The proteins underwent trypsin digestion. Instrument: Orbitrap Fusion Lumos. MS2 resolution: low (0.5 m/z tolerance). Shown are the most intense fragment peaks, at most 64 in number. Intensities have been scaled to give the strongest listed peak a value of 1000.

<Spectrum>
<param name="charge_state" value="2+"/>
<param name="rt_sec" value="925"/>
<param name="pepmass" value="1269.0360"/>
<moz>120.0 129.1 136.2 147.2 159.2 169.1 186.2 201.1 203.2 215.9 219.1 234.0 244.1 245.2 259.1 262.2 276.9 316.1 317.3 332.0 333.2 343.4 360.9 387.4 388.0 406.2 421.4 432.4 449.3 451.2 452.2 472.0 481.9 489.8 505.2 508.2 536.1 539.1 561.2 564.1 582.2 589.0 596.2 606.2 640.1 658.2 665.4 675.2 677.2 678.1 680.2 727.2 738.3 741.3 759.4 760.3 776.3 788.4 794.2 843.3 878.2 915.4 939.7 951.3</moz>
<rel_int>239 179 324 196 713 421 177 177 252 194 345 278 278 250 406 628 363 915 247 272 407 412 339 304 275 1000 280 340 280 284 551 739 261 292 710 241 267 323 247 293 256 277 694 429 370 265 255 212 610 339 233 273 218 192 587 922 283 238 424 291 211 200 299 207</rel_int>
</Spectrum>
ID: TGSDEPAFMYYMNDGVYGSFASK
ID confidence: 0.99
Formula: C113H157N25O38S2
Error: +0.5 ppm
Cleavages seen: 10 of 22
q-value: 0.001
Measured neutral mass: 2536.057 Da
Order not fixed by the main ion series: T1-G2, S3-D4, E5-A7, F8-D14, G15-V16, F20-A21
Peak assignments:
* 120.0 = F immonium
* 136.2 = Y immonium
* 147.2 = y1+
* 159.2 = b2+
* 234.0 = y2+
* 360.9 = b4+
* 452.2 = y4+
* 472.0 = b5-H2O+
* 539.1 = y5+
* 596.2 = y6+
* 640.1 = b7-H2O+
* 658.2 = b7+
* 741.3 = y7-H2O+
* 759.4 = y7+
* 915.4 = y9+